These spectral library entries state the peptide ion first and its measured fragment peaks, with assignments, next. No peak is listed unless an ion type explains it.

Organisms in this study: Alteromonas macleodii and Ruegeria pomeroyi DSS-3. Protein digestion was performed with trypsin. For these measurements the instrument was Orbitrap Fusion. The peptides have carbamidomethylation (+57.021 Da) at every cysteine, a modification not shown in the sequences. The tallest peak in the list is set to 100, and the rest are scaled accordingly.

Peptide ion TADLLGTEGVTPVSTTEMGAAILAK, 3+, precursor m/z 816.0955
1388.7542:27 = y14
1291.6942:7 = y13
1192.6233:48 = y12
1105.5897:17 = y11
1058.5344:23 = b11
1040.5249:21 = b11-H2O
1004.5393:27 = y10
957.4832:13 = b10
940.4747:12 = b10-H2O isotope
939.4744:12 = b10-H2O
903.4979:38 = y9
858.4229:11 = b9
840.4160:11 = b9-H2O
801.4000:8 = b8
783.3867:14 = b8-H2O
774.4549:56 = y8
694.8785:11 = y14²⁺
654.3467:10 = b7-H2O
643.4133:64 = y7
586.3922:11 = y6
553.2993:8 = y11²⁺
515.3558:18 = y5
514.2881:29 = b5
496.2779:20 = b5-H2O
444.3167:22 = y4
401.2041:47 = b4
383.1941:15 = b4-H2O
373.2083:21 = a4
331.2336:45 = y3
313.1873:14 = int. GAAI
300.1539:8 = int. ADL
298.1754:9 = int. VTP
288.1187:100 = b3
284.1604:19 = int. PVS
270.1072:11 = b3-H2O
266.1494:14 = int. PVS-H2O
258.1447:9 = int. GVT
231.0973:15 = int. TE
229.1181:10 = int. DL
227.1756:8 = int. LL
218.1498:27 = y2
213.0863:8 = int. TE-H2O
203.1024:8 = int. TT
201.1230:14 = y2-NH3
197.1284:29 = int. PV
185.0921:9 = int. TT-H2O
173.0922:26 = b2
169.1334:48 = int. PV-CO
Certainty: confident, 99%

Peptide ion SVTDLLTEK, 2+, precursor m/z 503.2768
819.4439:43 = y7
801.4358:4 = y7-H2O
718.3960:9 = y6
603.3705:14 = y5
585.3582:1 = y5-H2O
490.2867:8 = y4
472.2765:2 = y4-H2O
450.7549:1 = y8-H2O²⁺
443.2495:4 = int. TDLL
377.2025:21 = y3
359.1932:2 = y3-H2O
342.2018:1 = int. DLL
330.1654:12 = int. TDL
328.2227:1 = int. LLT
310.2126:1 = int. LLT-H2O
288.1548:1 = b3
276.1549:6 = y2
258.1441:5 = y2-H2O
231.0974:1 = int. TE
229.1176:5 = int. DL
227.1747:2 = int. LL
217.0814:6 = int. TD
215.1386:3 = int. LT
201.1230:5 = int. VT
199.1803:1 = int. LL-CO
197.1279:2 = int. LT-H2O
189.0868:2 = int. TD-CO
187.1438:1 = int. LT-CO
187.1074:29 = b2
173.1280:2 = int. VT-CO
159.1126:100 = a2
Certainty: confident, 99%

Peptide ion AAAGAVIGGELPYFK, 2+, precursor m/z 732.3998
1250.6829:6 = y12
1122.6230:19 = y10
1023.5487:49 = y9
910.4657:58 = y8
853.4461:13 = y7
667.3821:17 = y5
554.2960:100 = y4
457.2405:7 = y3
441.2464:23 = b6
413.2508:15 = a6
408.1910:10 = int. PYF
357.1749:11 = int. IGGE
342.1769:50 = b5
314.1815:23 = a5
299.1708:17 = int. AGAV
294.1811:25 = y2
271.1395:44 = b4
244.0923:7 = int. GGE
243.1441:11 = a4
228.1336:10 = int. GAV
214.1180:7 = b3
200.1026:26 = int. AAG
Certainty: confident, 99%

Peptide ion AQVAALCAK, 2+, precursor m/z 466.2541
843.4362:10 = y8-NH3
732.4052:57 = y7
633.3370:57 = y6
562.3006:26 = y5
491.2634:21 = y4
416.1941:6 = int. AALC
378.1793:44 = y3
355.2330:4 = int. VAAL
353.1810:7 = b4-NH3
345.1584:8 = int. ALC
299.1709:11 = b3
282.1443:8 = b3-NH3
274.1215:5 = int. LC
256.1647:6 = int. AAL
242.1492:15 = int. VAA
232.0743:5 = int. CA
218.1493:50 = y2
204.0796:4 = int. CA-CO
201.1230:10 = y2-NH3
200.1391:9 = y2-H2O
200.1025:100 = b2
185.1280:4 = int. AL
183.0760:49 = b2-NH3
172.1068:5 = a2
171.1124:7 = int. VA
Certainty: confident, 99%

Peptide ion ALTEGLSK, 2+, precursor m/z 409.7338
747.4244:4 = y7
729.4166:3 = y7-H2O
634.3399:81 = y6
616.3290:6 = y6-H2O
533.2929:18 = y5
515.2839:7 = y5-H2O
404.2503:33 = y4
400.7295:6 = parent-H2O²⁺
365.2135:6 = y7-H2O²⁺
347.2289:7 = y3
288.1187:28 = int. TEG
286.1750:3 = b3
270.1080:4 = int. TEG-H2O
258.1444:9 = y5-H2O²⁺
234.1446:41 = y2
231.0967:14 = int. TE
216.1340:9 = y2-H2O
215.1390:3 = int. LT
213.0870:4 = int. TE-H2O
203.1023:9 = int. TE-CO
201.1233:9 = int. LS
187.0706:3 = int. EG
185.1284:27 = b2
173.1284:17 = int. LS-CO
171.1126:5 = int. GL
157.1335:100 = a2
Certainty: confident, 99%